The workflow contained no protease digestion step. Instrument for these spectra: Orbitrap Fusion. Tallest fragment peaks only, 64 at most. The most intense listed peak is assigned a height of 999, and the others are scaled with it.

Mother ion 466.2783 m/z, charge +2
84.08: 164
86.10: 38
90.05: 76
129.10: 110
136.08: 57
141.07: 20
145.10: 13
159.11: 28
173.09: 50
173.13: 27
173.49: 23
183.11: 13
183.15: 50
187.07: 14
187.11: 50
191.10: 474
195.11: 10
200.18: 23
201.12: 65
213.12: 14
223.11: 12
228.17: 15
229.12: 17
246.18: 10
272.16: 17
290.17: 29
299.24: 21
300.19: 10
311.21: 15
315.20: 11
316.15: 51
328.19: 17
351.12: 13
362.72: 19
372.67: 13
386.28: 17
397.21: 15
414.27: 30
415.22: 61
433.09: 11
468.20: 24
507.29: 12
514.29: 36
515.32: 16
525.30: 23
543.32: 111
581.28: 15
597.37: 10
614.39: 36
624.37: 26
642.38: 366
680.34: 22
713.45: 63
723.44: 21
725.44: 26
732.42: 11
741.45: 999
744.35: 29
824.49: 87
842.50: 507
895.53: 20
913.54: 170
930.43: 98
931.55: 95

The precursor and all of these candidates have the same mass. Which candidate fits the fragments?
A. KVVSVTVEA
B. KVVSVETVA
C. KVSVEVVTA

Answer: C

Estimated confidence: very high, 99%
Annotated peaks: [(90.05, "y1"), (191.10, "y2"), (290.17, "y3"), (228.17, "b2"), (315.20, "b3"), (414.27, "b4"), (543.32, "b5"), (272.16, "b5++"), (642.38, "b6"), (741.45, "b7"), (842.50, "b8"), (173.09, "y2-H2O"), (525.30, "b5-H2O"), (624.37, "b6-H2O"), (723.44, "b7-H2O"), (824.49, "b8-H2O"), (200.18, "a2"), (386.28, "a4"), (515.32, "a5"), (614.39, "a6"), (713.45, "a7"), (931.55, "prec"), (159.11, "int(VS-CO)"), (173.13, "int(VT-CO)"), (183.11, "int(VT-H2O)"), (187.11, "int(VS)"), (201.12, "int(VT)"), (229.12, "int(VE)"), (300.19, "int(VVT)"), (316.15, "int(SVE)"), (328.19, "int(VEV)"), (415.22, "int(VSVE)"), (84.08, "imm. K-NH3")]